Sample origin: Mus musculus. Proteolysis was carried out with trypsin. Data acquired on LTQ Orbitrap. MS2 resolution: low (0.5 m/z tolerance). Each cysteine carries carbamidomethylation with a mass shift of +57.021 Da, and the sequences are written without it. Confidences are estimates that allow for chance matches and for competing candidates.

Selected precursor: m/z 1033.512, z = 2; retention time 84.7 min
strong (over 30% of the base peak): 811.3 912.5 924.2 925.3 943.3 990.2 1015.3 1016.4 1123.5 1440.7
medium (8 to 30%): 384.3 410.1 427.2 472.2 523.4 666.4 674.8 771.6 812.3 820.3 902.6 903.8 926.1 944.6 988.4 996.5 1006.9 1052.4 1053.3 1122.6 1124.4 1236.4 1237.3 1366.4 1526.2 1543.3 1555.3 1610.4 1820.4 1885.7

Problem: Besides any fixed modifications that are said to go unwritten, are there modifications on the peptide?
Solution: Modified: yes (a heavy SILAC label on R18).

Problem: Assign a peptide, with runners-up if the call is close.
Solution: EIGPNDGFLAQLCQLNDR(+6.02) (confident)

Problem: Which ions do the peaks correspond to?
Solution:
- 410.1: y3
- 523.4: y4
- 811.3: y6
- 912.5: y16^2
- 924.2: y7
- 925.3: b9-H2O
- 926.1: b9-H2O iso1
- 943.3: b9
- 1052.4: y8
- 1123.5: y9
- 1124.4: y9 iso1
- 1440.7: y12
- 1885.7: b17